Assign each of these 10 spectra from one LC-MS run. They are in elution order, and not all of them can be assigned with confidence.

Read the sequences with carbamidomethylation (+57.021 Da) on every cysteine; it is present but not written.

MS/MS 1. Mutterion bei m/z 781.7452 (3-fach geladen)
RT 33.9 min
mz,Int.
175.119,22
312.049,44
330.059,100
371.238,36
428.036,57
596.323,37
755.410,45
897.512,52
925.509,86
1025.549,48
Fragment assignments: y1 = 175.119; y3 = 371.238; y7 = 755.410; y10 = 1025.549; b8 = 925.509; a8 = 897.512
Ranking:
  LRADEVQLHQQQAAGQAQPVR 0.90
Elemental formula: C98H163N35O32 | Calculated monoisotopic mass: 2342.2203 Da | Precursor mass error: -2.8 ppm | Backbone bonds with an ion: 5 of 20 | Order not shown by the fragments: L1-L8, H9-Q11, Q12-A14, G15-Q18, P19-V20

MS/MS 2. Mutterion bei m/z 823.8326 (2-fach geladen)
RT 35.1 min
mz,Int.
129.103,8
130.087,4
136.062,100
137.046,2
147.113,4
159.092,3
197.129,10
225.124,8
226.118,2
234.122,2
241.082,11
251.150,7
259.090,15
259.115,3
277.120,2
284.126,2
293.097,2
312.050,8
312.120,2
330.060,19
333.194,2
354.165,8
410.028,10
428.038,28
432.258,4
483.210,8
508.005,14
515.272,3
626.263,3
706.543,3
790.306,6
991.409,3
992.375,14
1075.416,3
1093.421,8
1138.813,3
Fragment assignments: y1 = 147.113; y3 = 432.258; y5 = 790.306; y7 = 992.375; y8 = 1093.421; b2 = 225.124; b3 = 354.165; b4 = 483.210; y1-H2O = 129.103; y1-NH3 = 130.087; y8-H2O = 1075.416; a2 = 197.129
Ranking:
  [Gln->pyro-Glu]-QIEEATSDY[Phospho]DREK 0.99
Elemental formula: C65H100N17O31P | Calculated monoisotopic mass: 1645.6509 Da | Precursor mass error: -0.1 ppm | Backbone bonds with an ion: 8 of 12 | Order not shown by the fragments: Q1-I2, S7-D8, Y9-D10, R11-E12

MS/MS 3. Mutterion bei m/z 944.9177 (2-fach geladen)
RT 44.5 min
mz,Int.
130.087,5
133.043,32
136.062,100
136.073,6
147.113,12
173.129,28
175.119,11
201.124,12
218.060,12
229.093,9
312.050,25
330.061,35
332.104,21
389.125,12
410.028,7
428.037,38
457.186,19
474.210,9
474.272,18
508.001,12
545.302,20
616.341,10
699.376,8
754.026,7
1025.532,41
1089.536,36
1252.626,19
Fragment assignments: y1 = 147.113; y4 = 474.272; y5 = 545.302; y6 = 616.341; b2 = 201.124; y1-NH3 = 130.087; y7-CH4SO = 699.376; y11-H3PO4 = 1089.536; a2 = 173.129; int GNG = 229.093; int CGN = 332.104; int CGNG = 389.125; imm(C(cam)) = 133.043
Ranking:
  TVCGNGIGS[Phospho]SLM[Oxidation]AANNVK 0.55
  TVCGNGIGSS[Phospho]LM[Oxidation]AANNVK 0.35

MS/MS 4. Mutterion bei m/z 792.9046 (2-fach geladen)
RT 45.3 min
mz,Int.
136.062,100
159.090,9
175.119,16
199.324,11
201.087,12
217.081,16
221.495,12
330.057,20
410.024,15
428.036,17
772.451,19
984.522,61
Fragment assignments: y1 = 175.119; y6 = 772.451; y8 = 984.522
Ranking:
  LSEAAEPDIYHAIR 0.60

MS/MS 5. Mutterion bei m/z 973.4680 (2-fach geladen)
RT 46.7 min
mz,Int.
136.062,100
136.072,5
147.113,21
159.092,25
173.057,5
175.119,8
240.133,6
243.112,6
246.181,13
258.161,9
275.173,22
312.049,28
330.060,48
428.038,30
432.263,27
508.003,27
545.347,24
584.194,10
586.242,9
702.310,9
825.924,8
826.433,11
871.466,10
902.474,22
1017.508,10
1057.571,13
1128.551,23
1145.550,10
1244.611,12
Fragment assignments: y1 = 147.113; y2 = 246.181; y3 = 432.263; y4 = 545.347; y8 = 902.474; y9 = 1017.508; y10 = 1145.550; y11 = 1244.611; b8 = 702.310; y10-NH3 = 1128.551; imm(W) = 159.092
Ranking:
  VTDGSGNAVQDGQGDLWVK 0.90
Elemental formula: C82H128N24O31 | Calculated monoisotopic mass: 1944.9177 Da | Precursor mass error: +1.9 ppm | Backbone bonds with an ion: 8 of 18 | Taxon: Klebsiella pneumoniae | Order not shown by the fragments: V1-A8, G12-D15

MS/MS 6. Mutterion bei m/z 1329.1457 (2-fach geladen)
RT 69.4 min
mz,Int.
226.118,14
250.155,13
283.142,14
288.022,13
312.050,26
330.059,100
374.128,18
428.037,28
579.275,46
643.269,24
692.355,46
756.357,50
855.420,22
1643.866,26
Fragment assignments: y5 = 643.269; y6 = 756.357; y7 = 855.420; b4 = 374.128; y5-CH4SO = 579.275
Ranking:
  DSNGVNSNVTSGSLQLTQVLFDM[Oxidation]SK 0.60

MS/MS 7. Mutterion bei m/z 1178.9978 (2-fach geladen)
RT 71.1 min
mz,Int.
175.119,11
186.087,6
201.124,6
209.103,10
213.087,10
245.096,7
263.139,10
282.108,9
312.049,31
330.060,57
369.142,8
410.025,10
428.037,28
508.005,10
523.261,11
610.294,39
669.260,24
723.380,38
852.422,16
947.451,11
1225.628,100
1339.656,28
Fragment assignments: y1 = 175.119; y4 = 523.261; y5 = 610.294; y6 = 723.380; y7 = 852.422; y10 = 1225.628; y11 = 1339.656; y16-H3PO4^2 = 947.451; int AN = 186.087; int LS = 201.124; int DP = 213.087
Ranking:
  SYDPDS[Phospho]SWNPYLELSANYR 0.30
  SYDPDSS[Phospho]WNPYLELSANYR 0.25
  S[Phospho]YDPDSSWNPYLELSANYR 0.20
  SY[Phospho]DPDSSWNPYLELSANYR 0.15

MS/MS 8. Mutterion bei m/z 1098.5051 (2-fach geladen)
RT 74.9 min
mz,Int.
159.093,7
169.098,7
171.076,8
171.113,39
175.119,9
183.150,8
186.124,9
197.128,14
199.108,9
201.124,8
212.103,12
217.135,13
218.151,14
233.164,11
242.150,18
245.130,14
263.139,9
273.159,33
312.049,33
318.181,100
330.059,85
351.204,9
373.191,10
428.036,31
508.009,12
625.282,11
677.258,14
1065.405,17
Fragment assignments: y2 = 218.151; y5 = 677.258; y8 = 1065.405; b2 = 171.113; b3 = 318.181; y2-NH3 = 201.124; int PFAG = 373.191; imm(W) = 159.093
Ranking:
  AVFIPFAGVTQSWDDY[Phospho]TAK 0.60
  AVFIPFAGVTQSWDDYT[Phospho]AK 0.25
Taxon: Klebsiella pneumoniae

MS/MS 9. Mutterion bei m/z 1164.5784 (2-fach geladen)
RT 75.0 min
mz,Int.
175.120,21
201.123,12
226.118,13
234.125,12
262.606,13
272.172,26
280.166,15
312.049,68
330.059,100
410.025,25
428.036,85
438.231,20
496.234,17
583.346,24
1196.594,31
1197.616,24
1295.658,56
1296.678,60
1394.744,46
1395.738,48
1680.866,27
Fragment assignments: y1 = 175.120; y5 = 583.346; y10 = 1196.594; y11 = 1295.658; y12 = 1394.744; b5-H3PO4 = 438.231; y12+i = 1395.738
Ranking:
  AS[Phospho]PSLLDGIVVEYYGTPTPLR 0.60
  ASPS[Phospho]LLDGIVVEYYGTPTPLR 0.25

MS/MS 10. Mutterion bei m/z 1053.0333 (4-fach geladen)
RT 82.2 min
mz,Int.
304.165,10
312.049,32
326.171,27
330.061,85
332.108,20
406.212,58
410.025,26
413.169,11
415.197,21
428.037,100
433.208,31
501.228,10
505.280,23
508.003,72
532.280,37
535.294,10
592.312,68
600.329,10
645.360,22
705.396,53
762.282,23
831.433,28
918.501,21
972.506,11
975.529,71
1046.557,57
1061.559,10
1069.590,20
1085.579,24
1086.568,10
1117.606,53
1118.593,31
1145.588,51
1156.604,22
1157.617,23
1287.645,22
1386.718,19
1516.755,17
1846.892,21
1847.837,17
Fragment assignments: y3 = 406.212; y4 = 505.280; y5 = 592.312; y6 = 705.396; y8 = 918.501; y9 = 975.529; y10 = 1046.557; y11 = 1117.606; b3 = 304.165; b4 = 433.208; b5 = 532.280; b6 = 645.360; b11 = 1145.588; y12-NH3^2 = 600.329; b4-H2O = 415.197; int PLD = 326.171; int ESD = 332.108
Ranking:
  FGVEVIADTNVPLDPNVHQAIAM[Oxidation]VESDDVAAGNVLSVMQK 0.90
Elemental formula: C182H294N48O62S2 | Calculated monoisotopic mass: 4208.0770 Da | Precursor mass error: +6.4 ppm | Backbone bonds with an ion: 13 of 39 | Taxon: Klebsiella pneumoniae | Order not shown by the fragments: F1-V3, A7-V11, P12-V29, N33-V34, M38-K40

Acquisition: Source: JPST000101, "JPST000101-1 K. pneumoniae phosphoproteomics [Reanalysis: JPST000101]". Sampled organism(s): Klebsiella pneumoniae. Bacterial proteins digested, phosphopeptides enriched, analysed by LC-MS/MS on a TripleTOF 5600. Peptides were produced with trypsin as the protease. What were the spectra measured on? TripleTOF 5600.